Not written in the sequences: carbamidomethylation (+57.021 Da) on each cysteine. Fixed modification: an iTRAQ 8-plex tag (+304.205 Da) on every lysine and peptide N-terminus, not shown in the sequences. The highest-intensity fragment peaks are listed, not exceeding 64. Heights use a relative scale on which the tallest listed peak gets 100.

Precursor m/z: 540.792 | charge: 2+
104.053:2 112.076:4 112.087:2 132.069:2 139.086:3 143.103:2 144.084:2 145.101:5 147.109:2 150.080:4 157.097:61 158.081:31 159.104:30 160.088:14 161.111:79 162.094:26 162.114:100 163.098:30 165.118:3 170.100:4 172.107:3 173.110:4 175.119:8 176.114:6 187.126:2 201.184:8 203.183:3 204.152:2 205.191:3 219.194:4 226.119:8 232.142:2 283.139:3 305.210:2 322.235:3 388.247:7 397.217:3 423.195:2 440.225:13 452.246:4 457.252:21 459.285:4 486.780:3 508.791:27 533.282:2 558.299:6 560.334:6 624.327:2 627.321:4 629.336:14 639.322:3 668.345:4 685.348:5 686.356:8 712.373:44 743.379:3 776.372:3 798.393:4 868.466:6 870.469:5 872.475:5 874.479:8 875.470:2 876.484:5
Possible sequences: {"M(+15.99)ATPQGR": 0.90}
Modified residues: oxidation on M1 | Chemical formula: C37[13C]7H77N14[15N]O14S | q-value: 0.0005 | Protein: Large ribosomal subunit protein bL34c (rpl34, A0T0G6) | Protein positions: 24-30 | Neutral mass: 1079.569 Da | Residues the ladder does not order: P4-Q5
Identified fragments:
  175.119 y1
  232.142 y2
  457.252 y4
  558.299 y5
  629.336 y6
  452.246 b1
  624.327 b3
  440.225 y4-NH3
  459.285 b2-CH4SO
  560.334 b3-CH4SO
  508.791 parent-CH4SO++
  104.053 imm M
  112.087 imm R-NH3
  305.210 intact tag

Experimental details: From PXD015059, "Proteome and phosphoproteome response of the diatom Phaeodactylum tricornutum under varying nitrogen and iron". The specimen is from Phaeodactylum tricornutum. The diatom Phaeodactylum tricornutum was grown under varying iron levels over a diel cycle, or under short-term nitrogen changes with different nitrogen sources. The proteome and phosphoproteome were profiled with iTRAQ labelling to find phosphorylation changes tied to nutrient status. Recorded for this sample: material: cells. Proteins were subjected to digestion with trypsin. The spectra were recorded on LTQ Orbitrap Velos.